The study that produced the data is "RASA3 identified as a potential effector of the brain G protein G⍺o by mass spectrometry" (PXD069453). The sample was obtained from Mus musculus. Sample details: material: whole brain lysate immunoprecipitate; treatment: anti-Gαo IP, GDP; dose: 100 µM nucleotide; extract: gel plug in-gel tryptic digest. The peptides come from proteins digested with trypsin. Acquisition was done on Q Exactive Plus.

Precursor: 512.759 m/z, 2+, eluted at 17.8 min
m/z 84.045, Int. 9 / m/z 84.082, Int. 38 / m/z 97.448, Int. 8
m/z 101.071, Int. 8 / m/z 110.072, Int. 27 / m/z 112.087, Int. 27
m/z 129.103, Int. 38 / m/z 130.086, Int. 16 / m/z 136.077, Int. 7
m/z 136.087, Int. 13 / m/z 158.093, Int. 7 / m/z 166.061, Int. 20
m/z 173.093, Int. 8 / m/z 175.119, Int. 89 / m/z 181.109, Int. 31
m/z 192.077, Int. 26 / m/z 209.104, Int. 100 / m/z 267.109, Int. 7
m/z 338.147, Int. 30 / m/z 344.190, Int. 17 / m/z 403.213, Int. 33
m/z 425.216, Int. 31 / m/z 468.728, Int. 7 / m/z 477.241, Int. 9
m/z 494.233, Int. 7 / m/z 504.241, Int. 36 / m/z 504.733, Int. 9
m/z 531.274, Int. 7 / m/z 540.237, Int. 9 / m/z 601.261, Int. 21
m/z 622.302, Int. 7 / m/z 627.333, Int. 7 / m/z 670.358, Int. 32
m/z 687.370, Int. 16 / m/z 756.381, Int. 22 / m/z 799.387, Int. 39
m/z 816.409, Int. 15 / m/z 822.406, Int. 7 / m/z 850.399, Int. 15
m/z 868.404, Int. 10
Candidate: AHEGARPMR (0.99)
Chemical formula: C41H69N17O12S; Theoretical neutral mass: 1023.5032 Da; Cleavages seen: 5 of 8; Neutral mass: 1023.503 Da; Order not fixed by the main ion series: G4-R6, P7-M8
Ion assignments: 209.104 [b2] | 175.119 [y1] | 799.387 [y7-NH3] | 504.241 [p-NH3++] | 403.213 [y3] | 181.109 [a2] | 338.147 [b3] | 112.087 [imm. R-NH3] | 110.072 [imm. H] | 344.190 [y6++] | 687.370 [y6] | 816.409 [y7] | 850.399 [b8] | 84.045 [imm. E-H2O] | 477.241 [y8++] | 822.406 [a8] | 158.093 [y1-NH3] | 267.109 [int(HE)] | 622.302 [b6] | 468.728 [y8-NH3++]